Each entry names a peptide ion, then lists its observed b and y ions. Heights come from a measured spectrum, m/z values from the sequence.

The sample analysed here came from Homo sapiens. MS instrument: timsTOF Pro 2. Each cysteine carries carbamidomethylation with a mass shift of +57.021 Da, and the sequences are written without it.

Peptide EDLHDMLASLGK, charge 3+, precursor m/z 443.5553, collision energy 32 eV
(317.218 42) "y3"
(404.250 93) "y4"
(475.287 100) "y5"
(495.220 34) "b4"
(588.372 30) "y6"
(610.247 42) "b5"
(719.412 45) "y7"
(741.287 28) "b6"

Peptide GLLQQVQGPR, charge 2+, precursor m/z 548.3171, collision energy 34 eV
(272.172 24) "y2"
(329.193 39) "y3"
(412.255 38) "b4"
(457.252 7) "y4"
(540.314 17) "b5"
(556.320 20) "y5"
(684.379 100) "y6"
(812.437 94) "y7"
(925.521 27) "y8"

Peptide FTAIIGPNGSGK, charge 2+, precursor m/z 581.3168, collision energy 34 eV
(291.166 43) "y3"
(320.160 33) "b3"
(348.188 25) "y4"
(433.245 47) "b4"
(462.231 28) "y5"
(559.283 100) "y6"
(616.305 35) "y7"
(729.389 56) "y8"
(842.473 21) "y9"
(913.510 59) "y10"
(1014.558 18) "y11"

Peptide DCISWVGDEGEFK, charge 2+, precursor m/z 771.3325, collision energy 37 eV
(276.065 100) "b2"
(294.181 94) "y2"
(389.149 7) "b3"
(423.224 39) "y3"
(476.181 43) "b4"
(480.245 20) "y4"
(724.315 66) "y6"
(781.336 81) "y7"
(880.405 49) "y8"
(1066.484 29) "y9"
(1153.516 33) "y10"

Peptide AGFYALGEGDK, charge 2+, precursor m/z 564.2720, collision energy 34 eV
(276.134 72) "b3"
(319.161 71) "y3"
(505.225 100) "y5"
(618.309 50) "y6"
(689.346 20) "y7"
(852.410 38) "y8"
(999.478 39) "y9"
(1056.500 33) "y10"

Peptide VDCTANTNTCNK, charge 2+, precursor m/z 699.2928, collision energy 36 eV
(375.133 45) "b3"
(421.186 100) "y3"
(522.234 68) "y4"
(547.218 85) "b5"
(636.277 39) "y5"
(737.325 57) "y6"
(762.309 46) "b7"
(851.368 77) "y7"
(922.405 28) "y8"
(1023.452 40) "y9"
(1183.483 41) "y10"
(1298.510 20) "y11"

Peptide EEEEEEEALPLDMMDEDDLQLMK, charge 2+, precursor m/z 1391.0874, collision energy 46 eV
(519.296 73) "y4"
(775.263 85) "b6"
(862.434 76) "y7"
(975.343 76) "b8"
(1088.427 100) "b9"
(1693.748 62) "y14"

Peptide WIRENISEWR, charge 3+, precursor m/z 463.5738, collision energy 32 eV
(361.198 81) "y2"
(577.273 56) "y4"
(601.817 100) "y9 2+"
(607.801 63) "b9 2+"
(690.357 71) "y5"
(699.357 88) "b5"
(804.400 20) "y6"
(933.442 44) "y7"

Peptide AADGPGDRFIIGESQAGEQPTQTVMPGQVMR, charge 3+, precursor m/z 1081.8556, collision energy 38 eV
(405.228 27) "y3"
(533.286 44) "y4"
(672.842 29) "y12 2+"
(687.361 100) "y6"
(736.871 73) "y13 2+"
(793.384 33) "b16 2+"
(801.392 33) "y14 2+"
(818.401 15) "y7"
(886.416 39) "b18 2+"
(887.401 7) "b9"
(917.470 57) "y8"
(929.451 40) "y17 2+"
(950.445 45) "b19 2+"
(972.967 40) "y18 2+"
(1000.485 29) "b10"
(1018.517 46) "y9"
(1037.488 33) "y19 2+"
(1049.495 48) "b21 2+"
(1065.999 46) "y20 2+"
(1113.525 42) "b22 2+"
(1113.569 7) "b11"
(1122.541 23) "y21 2+"
(1146.576 32) "y10"
(1213.583 13) "b24 2+"
(1247.624 14) "y11"
(1279.103 61) "b25 2+"
(1299.633 18) "b13"
(1344.676 31) "y12"
(1472.735 15) "y13"
(1514.723 6) "b15"

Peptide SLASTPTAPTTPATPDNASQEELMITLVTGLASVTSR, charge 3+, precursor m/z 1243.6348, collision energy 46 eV
(549.299 81) "y5"
(729.378 100) "b8"
(790.442 80) "y8"
(891.489 30) "y9"
(990.558 96) "y10"
(1103.642 14) "y11"

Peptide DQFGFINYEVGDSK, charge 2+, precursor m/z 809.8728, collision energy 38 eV
(234.145 19) "y2"
(244.093 100) "b2"
(349.172 21) "y3"
(391.161 50) "b3"
(406.193 81) "y4"
(448.183 90) "b4"
(505.262 55) "y5"
(595.251 63) "b5"
(634.304 60) "y6"
(708.335 39) "b6"
(797.368 54) "y7"
(822.378 19) "b7"
(911.411 62) "y8"
(985.441 23) "b8"
(1024.495 71) "y9"
(1114.484 17) "b9"
(1171.563 50) "y10"
(1213.552 3) "b10"
(1228.584 68) "y11"
(1270.574 8) "b11"
(1375.653 44) "y12"

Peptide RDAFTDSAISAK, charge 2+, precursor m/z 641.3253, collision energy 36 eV
(305.182 96) "y3"
(343.172 100) "b3"
(576.335 74) "y6"
(591.289 41) "b5"
(706.315 65) "b6"
(864.385 88) "b8"
(977.469 30) "b9"
(1064.501 36) "b10"

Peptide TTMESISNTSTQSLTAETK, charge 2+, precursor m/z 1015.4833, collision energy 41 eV
(248.160 97) "y2"
(377.203 77) "y3"
(448.240 83) "y4"
(463.186 68) "b4"
(549.288 43) "y5"
(550.218 49) "b5"
(662.372 58) "y6"
(663.302 60) "b6"
(749.404 80) "y7"
(750.334 46) "b7"
(864.377 65) "b8"
(877.463 71) "y8"
(965.424 100) "b9"
(978.510 53) "y9"
(1052.456 34) "b10"
(1065.542 58) "y10"
(1153.504 26) "b11"
(1166.590 38) "y11"
(1280.633 64) "y12"
(1281.563 49) "b12"
(1367.665 48) "y13"
(1480.749 76) "y14"
(1481.679 22) "b14"
(1567.781 88) "y15"

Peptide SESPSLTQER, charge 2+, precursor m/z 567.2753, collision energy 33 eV
(304.114 88) "b3"
(432.220 27) "y3"
(533.268 48) "y4"
(646.352 100) "y5"
(733.384 52) "y6"
(830.437 57) "y7"
(917.469 60) "y8"